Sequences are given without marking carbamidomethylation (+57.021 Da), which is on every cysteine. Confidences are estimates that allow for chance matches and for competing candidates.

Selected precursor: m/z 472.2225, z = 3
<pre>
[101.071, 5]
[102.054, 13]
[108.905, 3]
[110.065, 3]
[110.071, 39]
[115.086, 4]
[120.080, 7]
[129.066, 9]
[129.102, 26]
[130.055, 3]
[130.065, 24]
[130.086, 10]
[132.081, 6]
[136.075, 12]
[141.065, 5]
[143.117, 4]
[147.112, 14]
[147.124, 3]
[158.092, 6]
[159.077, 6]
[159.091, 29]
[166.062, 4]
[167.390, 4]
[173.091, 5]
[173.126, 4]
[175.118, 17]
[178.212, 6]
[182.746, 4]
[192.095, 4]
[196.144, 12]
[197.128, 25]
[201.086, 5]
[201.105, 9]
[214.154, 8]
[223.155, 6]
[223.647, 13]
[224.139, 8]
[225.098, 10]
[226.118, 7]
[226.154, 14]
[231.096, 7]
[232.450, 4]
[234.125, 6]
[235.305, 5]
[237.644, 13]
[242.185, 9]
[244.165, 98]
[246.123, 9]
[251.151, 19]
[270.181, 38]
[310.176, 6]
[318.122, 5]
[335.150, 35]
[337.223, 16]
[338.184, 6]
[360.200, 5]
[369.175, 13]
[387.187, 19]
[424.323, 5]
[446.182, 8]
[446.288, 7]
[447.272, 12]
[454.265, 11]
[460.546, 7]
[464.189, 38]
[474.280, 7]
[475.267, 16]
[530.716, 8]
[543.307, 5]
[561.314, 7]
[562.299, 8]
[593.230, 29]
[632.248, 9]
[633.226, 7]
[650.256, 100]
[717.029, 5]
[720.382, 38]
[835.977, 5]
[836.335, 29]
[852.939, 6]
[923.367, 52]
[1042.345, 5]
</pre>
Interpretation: QILHSWGEECR
Confidence: 0.99
Not ruled out: none
Modifications: only the fixed ones | Molecular formula: C60H91N19O19S | Mass error: -0.2 ppm | Intensity explained: 49% | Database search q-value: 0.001
Explained peaks: {"101.071": "a1", "102.054": "immonium E", "110.071": "immonium H", "158.092": "y1-NH3", "159.091": "immonium W", "175.118": "y1", "214.154": "a2", "223.155": "internal LH-CO", "224.139": "b2-H2O", "225.098": "internal HS", "237.644": "b4-H2O++", "251.151": "internal LH", "318.122": "y2-NH3", "335.150": "y2", "337.223": "b3-H2O", "338.184": "internal LHS", "446.182": "y3-H2O", "464.189": "y3", "474.280": "b4-H2O", "475.267": "b4-NH3", "530.716": "y8++", "561.314": "b5-H2O", "562.299": "b5-NH3", "593.230": "y4", "632.248": "y5-H2O", "633.226": "y5-NH3", "650.256": "y5", "836.335": "y6", "923.367": "y7"}

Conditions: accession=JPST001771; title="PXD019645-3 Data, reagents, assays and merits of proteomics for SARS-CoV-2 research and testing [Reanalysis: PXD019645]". The study provides deep proteomes of cell line models used in SARS-CoV-2 research (Calu-3, Caco-2, ACE2-transfected A549, Vero E6) and follows proteome changes upon SARS-CoV-2 infection of Vero E6 cells. It also builds spectral libraries for DIA and PRM assays of viral proteins. The sample: material: cells. The digestion used trypsin. Source instrument: Orbitrap Fusion Lumos.